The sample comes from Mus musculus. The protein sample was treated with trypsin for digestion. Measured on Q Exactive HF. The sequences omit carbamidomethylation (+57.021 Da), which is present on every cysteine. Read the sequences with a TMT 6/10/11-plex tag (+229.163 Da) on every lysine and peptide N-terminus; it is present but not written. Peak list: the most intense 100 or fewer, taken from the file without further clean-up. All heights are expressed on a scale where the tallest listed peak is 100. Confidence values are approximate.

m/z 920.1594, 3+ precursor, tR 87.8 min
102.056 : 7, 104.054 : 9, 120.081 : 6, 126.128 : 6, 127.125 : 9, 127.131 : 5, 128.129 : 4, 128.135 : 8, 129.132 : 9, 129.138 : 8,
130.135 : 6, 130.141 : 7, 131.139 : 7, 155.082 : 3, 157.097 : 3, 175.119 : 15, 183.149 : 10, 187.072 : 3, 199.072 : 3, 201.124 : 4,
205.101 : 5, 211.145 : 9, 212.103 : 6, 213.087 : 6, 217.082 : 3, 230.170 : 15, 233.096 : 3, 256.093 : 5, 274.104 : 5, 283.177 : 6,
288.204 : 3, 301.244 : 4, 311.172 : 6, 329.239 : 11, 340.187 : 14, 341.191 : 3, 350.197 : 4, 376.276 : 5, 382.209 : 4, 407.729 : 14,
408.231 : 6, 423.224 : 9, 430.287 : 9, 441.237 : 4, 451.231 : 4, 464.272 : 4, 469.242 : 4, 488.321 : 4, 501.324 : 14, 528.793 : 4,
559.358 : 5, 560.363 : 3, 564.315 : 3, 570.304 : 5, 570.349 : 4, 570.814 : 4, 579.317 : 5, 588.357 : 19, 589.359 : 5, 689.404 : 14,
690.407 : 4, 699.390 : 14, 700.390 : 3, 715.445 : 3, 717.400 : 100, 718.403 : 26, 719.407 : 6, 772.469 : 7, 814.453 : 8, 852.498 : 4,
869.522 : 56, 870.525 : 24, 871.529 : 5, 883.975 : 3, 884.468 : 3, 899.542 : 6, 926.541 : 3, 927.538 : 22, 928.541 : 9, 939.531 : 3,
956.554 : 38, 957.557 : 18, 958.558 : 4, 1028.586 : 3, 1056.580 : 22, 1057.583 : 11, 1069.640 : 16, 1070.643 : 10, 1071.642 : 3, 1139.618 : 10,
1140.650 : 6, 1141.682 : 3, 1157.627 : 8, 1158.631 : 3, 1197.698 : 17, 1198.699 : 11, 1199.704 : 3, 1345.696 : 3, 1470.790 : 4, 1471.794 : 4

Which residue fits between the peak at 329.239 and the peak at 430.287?
Measured gap 101.048 versus residue mass 101.048: a match to threonine (T).

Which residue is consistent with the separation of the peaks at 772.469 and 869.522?
The two peaks differ by 97.053; this matches proline (P), residue mass 97.053.

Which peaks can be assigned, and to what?
175.119 is y1 +R, 288.204 is y2 +L, 488.321 is y4 +SL, 559.358 is y5 +A, 715.445 is y7 +GV, 772.469 is y8 +G, 869.522 is y9 +P, 956.554 is y10 +S, 1069.640 is y11 +L, 1197.698 is y13 +GA, 1470.790 is y16 +GSE, 329.239 is b1 +V, 430.287 is b2 +T, 501.324 is b3 +A, 588.357 is b4 +S, 717.400 is b5 +E, 814.453 is b6 +P, 927.538 is b7 +L, 1056.580 is b8 +E, 1157.627 is b9 +T, 1345.696 is b11 +MG, 852.498 is y9-NH3, 939.531 is y10-NH3, 570.349 is b4-H2O, 699.390 is b5-H2O, 1139.618 is b9-H2O, 301.244 is a1, 560.363 is a4, 689.404 is a5, 899.542 is a7, 1028.586 is a8, 155.082 is internal PG, 157.097 is internal GV, 183.149 is internal PL-CO, 187.072 is internal EG, 199.072 is internal SE-H2O, 201.124 is internal LS, 205.101 is internal TM-CO, 211.145 is internal PL, 212.103 is internal PGG, 217.082 is internal SE, 233.096 is internal TM, 256.093 is internal GSE-H2O, 274.104 is internal GSE, 311.172 is internal PGGV, 340.187 is internal EPL, 382.209 is internal PGGVA, 441.237 is internal PLET, 469.242 is internal PGGVAS, 102.056 is immonium E, 104.054 is immonium M, 230.170 is tag ion, 126.128 is reporter, 127.125 is reporter, 127.131 is reporter, 128.129 is reporter, 128.135 is reporter, 129.132 is reporter, 129.138 is reporter, 130.135 is reporter, 130.141 is reporter, 131.139 is reporter, 341.191 is internal EPL 13C, 589.359 is b4 13C, 690.407 is a5 13C, 700.390 is b5-H2O 13C, 718.403 is b5 13C, 719.407 is b5 13C2, 870.525 is y9 13C, 871.529 is y9 13C2, 928.541 is b7 13C, 957.557 is y10 13C, 958.558 is y10 13C2, 1057.583 is b8 13C, 1070.643 is y11 13C, 1071.642 is y11 13C2, 1158.631 is b9 13C, 1198.699 is y13 13C, 1199.704 is y13 13C2, 1471.794 is y16 13C

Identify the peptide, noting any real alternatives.
VTASEPLETMGSEGALSPGGVASLLR, firm

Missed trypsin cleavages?
Count: 0.

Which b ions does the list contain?
b1, b2, b3, b4, b5, b6, b7, b8, b9 and b11.

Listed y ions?
y1, y2, y4, y5, y7, y8, y9, y10, y11, y13 and y16.